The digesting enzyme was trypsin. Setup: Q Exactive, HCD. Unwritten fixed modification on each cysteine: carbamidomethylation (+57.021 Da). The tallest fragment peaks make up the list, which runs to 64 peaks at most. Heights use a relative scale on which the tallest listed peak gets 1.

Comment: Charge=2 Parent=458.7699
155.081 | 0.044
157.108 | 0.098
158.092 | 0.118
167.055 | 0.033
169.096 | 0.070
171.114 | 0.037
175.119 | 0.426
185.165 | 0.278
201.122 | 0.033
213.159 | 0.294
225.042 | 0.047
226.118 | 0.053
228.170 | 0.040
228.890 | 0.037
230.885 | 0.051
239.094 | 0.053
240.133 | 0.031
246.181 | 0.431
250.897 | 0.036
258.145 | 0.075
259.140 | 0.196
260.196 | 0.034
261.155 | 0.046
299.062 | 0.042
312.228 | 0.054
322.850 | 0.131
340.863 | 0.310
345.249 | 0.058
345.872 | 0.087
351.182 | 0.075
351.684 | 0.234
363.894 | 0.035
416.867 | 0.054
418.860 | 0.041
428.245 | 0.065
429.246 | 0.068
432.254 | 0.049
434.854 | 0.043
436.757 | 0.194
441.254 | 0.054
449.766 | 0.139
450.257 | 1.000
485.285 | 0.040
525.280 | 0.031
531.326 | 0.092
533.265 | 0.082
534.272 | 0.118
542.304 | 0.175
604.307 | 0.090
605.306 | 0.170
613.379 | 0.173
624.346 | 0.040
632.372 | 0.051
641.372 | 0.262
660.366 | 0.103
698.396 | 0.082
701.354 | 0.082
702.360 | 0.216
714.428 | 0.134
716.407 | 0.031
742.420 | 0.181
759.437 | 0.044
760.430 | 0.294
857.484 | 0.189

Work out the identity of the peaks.
157.108	y1-H2O
158.092	y1-NH3
175.119	y1
240.133	internal TVG-H2O
258.145	internal TVG
259.140	y2-NH3
432.254	y4
449.766	prec-H2O++
450.257	prec-NH3++
485.285	b5
525.280	b6-NH3
531.326	y5
542.304	b6
613.379	a7
624.346	b7-NH3
632.372	y6
641.372	b7
714.428	a8
742.420	b8
760.430	y8

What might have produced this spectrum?
RGATVGVTR (confidence 99%)
Another precursor seems to contribute: VIPAGSAGGGK/2 at m/z 457.26, with b2 213.159, y3 261.155, y7 533.265, y8 604.307, y9 701.354